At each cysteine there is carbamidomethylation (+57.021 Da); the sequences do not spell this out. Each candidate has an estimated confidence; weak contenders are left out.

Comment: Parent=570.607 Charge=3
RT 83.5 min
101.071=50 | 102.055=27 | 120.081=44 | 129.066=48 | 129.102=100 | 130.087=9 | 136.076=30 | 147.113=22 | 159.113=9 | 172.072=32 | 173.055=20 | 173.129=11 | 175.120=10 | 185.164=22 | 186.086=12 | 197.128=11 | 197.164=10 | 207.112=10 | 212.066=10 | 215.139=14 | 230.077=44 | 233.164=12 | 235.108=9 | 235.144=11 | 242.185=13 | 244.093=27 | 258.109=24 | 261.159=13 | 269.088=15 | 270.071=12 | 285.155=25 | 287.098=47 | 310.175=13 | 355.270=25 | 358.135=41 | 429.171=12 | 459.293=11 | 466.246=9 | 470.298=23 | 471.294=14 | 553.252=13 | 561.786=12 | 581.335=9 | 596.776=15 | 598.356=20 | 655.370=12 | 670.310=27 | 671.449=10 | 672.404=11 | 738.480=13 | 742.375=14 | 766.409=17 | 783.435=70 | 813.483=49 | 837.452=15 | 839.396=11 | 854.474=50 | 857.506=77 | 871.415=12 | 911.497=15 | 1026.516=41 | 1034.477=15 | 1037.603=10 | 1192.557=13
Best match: GAELFSAYEHELSEK (confidence 99%)
Calculated mass: 1708.7944 Da
Explained intensity: 33%
Observed mass: 1708.799 Da
Labelled peaks: 147.113 -> y1 +K, 742.375 -> y6, 871.415 -> y7 +E, 1034.477 -> y8 +Y, 1192.557 -> y10 +SA, 596.776 -> y10++, 670.310 -> y11++ +F, 129.066 -> b2 +GA, 258.109 -> b3 +E, 839.396 -> b8, 553.252 -> b10++ +EH, 129.102 -> y1-H2O, 130.087 -> y1-NH3, 101.071 -> a2, 102.055 -> immonium E, 120.081 -> immonium F, 136.076 -> immonium Y
Likely interfering peptide: NGIGELVALQK [z=2] - 172.072 -> b2, 285.155 -> b3, 459.293 -> y4, 671.449 -> y6, 857.506 -> y8

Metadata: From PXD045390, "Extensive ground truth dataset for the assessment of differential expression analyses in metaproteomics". The protein sample was treated with trypsin for digestion. Instrument: Orbitrap Exploris 480, HCD.